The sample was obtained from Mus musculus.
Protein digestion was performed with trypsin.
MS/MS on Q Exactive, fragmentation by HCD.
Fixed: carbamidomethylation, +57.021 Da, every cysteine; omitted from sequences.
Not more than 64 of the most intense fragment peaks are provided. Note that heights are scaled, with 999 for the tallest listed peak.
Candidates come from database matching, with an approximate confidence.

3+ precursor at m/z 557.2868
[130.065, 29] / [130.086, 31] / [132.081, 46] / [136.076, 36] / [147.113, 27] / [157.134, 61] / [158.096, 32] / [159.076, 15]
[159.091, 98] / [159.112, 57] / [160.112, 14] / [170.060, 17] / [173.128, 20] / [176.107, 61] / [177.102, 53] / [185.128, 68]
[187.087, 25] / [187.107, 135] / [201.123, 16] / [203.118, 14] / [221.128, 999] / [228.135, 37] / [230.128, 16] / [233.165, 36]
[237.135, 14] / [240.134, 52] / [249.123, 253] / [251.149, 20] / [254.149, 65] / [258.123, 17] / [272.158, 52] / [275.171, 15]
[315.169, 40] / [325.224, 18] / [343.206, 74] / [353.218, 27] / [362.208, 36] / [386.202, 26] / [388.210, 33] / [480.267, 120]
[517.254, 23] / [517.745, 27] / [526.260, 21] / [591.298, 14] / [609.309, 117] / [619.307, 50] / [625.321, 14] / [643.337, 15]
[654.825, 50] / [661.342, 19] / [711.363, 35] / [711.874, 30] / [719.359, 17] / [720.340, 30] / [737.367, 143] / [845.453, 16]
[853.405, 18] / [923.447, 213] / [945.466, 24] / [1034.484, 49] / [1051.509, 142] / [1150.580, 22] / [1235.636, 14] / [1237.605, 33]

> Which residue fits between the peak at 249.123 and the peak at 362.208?
Gap 113.085: leucine or isoleucine (L/I), residue mass 113.084.

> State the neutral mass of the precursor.
1668.839 Da [(m/z − 1.00728) × 3].

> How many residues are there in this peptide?
The peptide has 14 residues.

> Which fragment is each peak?
157.134 → internal-LA-CO
159.076 → internal-AS
159.091 → imm(W)
185.128 → internal-LA
187.107 → y(2)
221.128 → a(2)
228.135 → internal-VQ
249.123 → b(2)
254.149 → internal-LAS-H2O
272.158 → internal-LAS
343.206 → y(3)
362.208 → b(3)
386.202 → internal-ASVQ
480.267 → y(4)
517.254 → y(8)-H2O++
517.745 → y(8)-NH3++
526.260 → y(8)++
591.298 → y(5)-H2O
609.309 → y(5)
619.307 → y(10)++
654.825 → y(11)++
711.363 → y(12)++
719.359 → y(6)-H2O
720.340 → y(6)-NH3
737.367 → y(6)
923.447 → y(7)
1034.484 → y(8)-NH3
1051.509 → y(8)
1150.580 → y(9)
1237.605 → y(10)

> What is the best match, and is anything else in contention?
TFLASVQWQEHRPA (confidence 0.99)

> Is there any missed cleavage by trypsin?
No, none.